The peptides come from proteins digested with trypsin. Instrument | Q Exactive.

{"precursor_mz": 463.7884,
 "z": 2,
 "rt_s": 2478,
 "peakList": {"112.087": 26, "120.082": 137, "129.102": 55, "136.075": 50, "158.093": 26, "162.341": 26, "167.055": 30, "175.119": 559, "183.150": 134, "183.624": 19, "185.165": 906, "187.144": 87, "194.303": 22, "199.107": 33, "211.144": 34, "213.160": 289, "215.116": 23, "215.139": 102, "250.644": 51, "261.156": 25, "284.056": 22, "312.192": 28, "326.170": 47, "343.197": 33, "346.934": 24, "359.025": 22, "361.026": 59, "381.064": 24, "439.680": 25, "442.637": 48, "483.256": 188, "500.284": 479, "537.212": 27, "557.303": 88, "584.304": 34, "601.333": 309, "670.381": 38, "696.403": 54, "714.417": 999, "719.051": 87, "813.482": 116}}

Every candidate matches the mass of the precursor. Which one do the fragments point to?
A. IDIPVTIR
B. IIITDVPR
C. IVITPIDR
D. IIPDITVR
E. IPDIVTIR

Answer C: IVITPIDR.

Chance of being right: 99%
Peak labels: 112.087 (imm. R-NH3); 158.093 (y1-NH3); 175.119 (y1); 183.150 (int(PI-CO)); 185.165 (a2); 187.144 (int(IT-CO)); 199.107 (int(TP)); 211.144 (int(PI)); 213.160 (b2); 215.139 (int(IT)); 250.644 (y4^2+); 312.192 (int(ITP)); 326.170 (int(PID)); 483.256 (y4-NH3); 500.284 (y4); 584.304 (y5-NH3); 601.333 (y5); 696.403 (y6-H2O); 714.417 (y6); 813.482 (y7)